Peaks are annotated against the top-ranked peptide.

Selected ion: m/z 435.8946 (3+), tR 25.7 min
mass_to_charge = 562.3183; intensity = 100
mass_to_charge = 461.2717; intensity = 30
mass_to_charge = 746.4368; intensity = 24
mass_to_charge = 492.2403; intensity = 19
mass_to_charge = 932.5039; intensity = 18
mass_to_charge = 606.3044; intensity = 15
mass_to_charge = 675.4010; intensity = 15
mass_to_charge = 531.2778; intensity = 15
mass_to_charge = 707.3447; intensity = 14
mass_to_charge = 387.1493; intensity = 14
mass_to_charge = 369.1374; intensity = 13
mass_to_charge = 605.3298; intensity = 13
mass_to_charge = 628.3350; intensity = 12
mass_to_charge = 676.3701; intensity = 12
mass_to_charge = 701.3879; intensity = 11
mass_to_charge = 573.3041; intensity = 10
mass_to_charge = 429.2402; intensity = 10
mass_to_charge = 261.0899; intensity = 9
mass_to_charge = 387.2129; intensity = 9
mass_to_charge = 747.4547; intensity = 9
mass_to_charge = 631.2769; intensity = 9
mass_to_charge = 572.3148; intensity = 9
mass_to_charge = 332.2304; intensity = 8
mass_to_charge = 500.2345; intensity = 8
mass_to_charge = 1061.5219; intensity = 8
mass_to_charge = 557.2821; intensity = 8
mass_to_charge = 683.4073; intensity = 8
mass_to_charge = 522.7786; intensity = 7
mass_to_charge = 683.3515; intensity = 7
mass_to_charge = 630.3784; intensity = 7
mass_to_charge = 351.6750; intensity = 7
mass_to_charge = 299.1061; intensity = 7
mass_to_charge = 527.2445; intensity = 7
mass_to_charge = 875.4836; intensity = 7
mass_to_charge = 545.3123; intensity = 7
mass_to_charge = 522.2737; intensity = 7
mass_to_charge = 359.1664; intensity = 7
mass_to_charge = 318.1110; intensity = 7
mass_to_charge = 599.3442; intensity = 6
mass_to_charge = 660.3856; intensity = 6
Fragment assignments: 261.09 int(ME), 318.11 int(MEG), 332.23 y3, 387.15 int(EGEA), 429.24 y8-H2O++, 461.27 y4, 522.27 y10-H2O++, 522.78 y10-H2O++ isotope, 531.28 y10++, 562.32 y5, 631.28 b6, 675.40 y6, 746.44 y7, 875.48 y8, 932.50 y9
Proposed sequence: LMEGEAITEGKK
Certainty: very high, 99%
Precursor error: -2.0 ppm
Share of listed intensity explained: 54%
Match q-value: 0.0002
Precursor neutral mass: 1304.662 Da
Order not fixed by the main ion series: L1-M2, G10-K12

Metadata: The sample under study is from Phocaeicola dorei CL02T00C15. Conditions of this sample: strain: CL02T00C15; medium: SAB+ broth. For digestion, trypsin was used. For these measurements the instrument was timsTOF Pro.